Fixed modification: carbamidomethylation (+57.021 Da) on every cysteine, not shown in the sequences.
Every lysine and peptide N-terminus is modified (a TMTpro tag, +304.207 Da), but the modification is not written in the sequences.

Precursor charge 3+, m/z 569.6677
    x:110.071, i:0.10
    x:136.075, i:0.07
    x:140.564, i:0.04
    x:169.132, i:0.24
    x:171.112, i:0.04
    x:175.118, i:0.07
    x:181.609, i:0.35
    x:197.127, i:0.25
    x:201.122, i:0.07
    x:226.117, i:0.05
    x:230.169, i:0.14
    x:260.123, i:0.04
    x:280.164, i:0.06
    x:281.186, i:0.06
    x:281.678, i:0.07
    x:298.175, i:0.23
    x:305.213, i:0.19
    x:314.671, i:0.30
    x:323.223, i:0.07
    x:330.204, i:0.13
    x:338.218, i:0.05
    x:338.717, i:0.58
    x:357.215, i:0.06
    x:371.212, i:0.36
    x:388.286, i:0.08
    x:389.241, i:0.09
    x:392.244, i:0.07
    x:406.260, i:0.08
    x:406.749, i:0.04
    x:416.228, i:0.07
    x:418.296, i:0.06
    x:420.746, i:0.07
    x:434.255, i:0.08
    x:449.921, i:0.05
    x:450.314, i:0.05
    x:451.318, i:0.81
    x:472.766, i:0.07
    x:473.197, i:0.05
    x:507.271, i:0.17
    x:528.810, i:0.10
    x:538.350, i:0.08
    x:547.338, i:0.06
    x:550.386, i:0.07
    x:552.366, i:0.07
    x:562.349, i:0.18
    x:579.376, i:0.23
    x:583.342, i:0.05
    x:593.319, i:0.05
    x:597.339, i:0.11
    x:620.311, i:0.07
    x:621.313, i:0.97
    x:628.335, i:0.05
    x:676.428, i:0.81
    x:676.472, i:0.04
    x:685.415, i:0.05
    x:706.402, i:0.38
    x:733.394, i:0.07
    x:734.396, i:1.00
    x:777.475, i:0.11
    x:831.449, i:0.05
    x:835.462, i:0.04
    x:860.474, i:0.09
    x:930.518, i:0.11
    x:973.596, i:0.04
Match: SDNIPVTPQK
How sure: very strong, 99%
Alternative assignments: none close
PTMs: only the fixed ones | Mass error: -2.8 ppm | Bond coverage: 9 of 9 | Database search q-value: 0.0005 | Protein match: Protocadherin-9 (PCDH9, Q9HC56) | Order taken from the database: none
Interpreted peaks:
- 451.318: y1
- 579.376: y2
- 676.428: y3
- 338.717: y3 2+
- 777.475: y4
- 389.241: y4 2+
- 973.596: y6
- 392.244: b1
- 507.271: b2
- 621.313: b3
- 734.396: b4
- 831.449: b5
- 930.518: b6
- 562.349: y2-NH3
- 281.678: y2-NH3 2+
- 330.204: y3-NH3 2+
- 593.319: a3
- 706.402: a4
- 169.132: internal-PV-CO
- 197.127: internal-PV
- 201.122: internal-VT
- 226.117: internal-PQ
- 280.164: internal-PVT-H2O
- 298.175: internal-PVT
- 305.213: intact tag

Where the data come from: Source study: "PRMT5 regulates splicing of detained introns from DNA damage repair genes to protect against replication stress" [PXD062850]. Sample origin: Homo sapiens. The sample: material: Merkel cell carcinoma cells. The protease here was trypsin. Spectra were recorded on Orbitrap Eclipse using HCD fragmentation.